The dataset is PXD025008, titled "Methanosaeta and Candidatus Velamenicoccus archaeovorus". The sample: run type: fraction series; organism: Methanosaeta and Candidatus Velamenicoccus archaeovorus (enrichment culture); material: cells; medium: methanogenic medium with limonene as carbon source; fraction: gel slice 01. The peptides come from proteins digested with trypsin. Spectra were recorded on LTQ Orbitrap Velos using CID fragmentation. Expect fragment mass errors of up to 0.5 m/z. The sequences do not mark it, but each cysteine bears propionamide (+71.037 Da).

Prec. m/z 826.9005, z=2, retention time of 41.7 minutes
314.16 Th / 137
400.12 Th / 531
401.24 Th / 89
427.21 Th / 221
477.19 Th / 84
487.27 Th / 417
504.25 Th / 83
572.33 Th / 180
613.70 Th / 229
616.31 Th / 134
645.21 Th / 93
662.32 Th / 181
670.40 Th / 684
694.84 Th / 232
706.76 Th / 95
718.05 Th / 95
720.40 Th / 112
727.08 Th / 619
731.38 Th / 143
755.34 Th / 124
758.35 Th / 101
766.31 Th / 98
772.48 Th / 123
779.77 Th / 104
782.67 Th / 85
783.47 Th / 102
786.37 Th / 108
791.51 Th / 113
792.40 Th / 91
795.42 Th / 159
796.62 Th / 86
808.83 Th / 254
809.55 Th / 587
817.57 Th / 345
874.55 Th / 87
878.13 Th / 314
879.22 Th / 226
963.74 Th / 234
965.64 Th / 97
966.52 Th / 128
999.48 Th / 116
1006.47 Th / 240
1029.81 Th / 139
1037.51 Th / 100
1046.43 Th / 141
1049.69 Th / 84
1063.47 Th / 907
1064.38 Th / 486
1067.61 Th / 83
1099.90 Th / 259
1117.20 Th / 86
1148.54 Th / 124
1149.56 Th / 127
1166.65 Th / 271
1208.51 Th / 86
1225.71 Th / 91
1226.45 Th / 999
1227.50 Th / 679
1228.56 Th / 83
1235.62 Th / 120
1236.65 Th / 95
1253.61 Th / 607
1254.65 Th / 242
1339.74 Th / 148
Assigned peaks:
  1226.45 y11
  1063.47 y10
  670.40 y12²⁺
  1227.50 y11+i
  727.08 y13²⁺
  1253.61 b11
  400.12 y4
  1064.38 y10+i
  487.27 y5
  817.57 precursor-H2O²⁺
  878.13 y8
  1166.65 b10
  1254.65 b11+i
  1006.47 y9
  879.22 y8+i
  427.21 b4
  572.33 b5-H2O
  1339.74 y12
  731.38 y7
  1046.43 y10-NH3
  314.16 b3
  616.31 y6
  1149.56 b10-NH3
  1148.54 b10-H2O
  1235.62 b11-H2O
  783.47 y14²⁺
  758.35 b7-NH3
  1037.51 b9
  1236.65 b11-H2O+i
  401.24 y4+i
  1208.51 y11-H2O
Possible sequences:
1. SILIYGQM(ox)DESPGAR, secure, 99%
Modifications: oxidation on M8; Molecular formula: C70H113N19O25S; Calculated mass: 1651.7876 Da; Error: -0.7 ppm; Bond coverage: 11 of 14; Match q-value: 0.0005; Precursor neutral mass: 1651.786 Da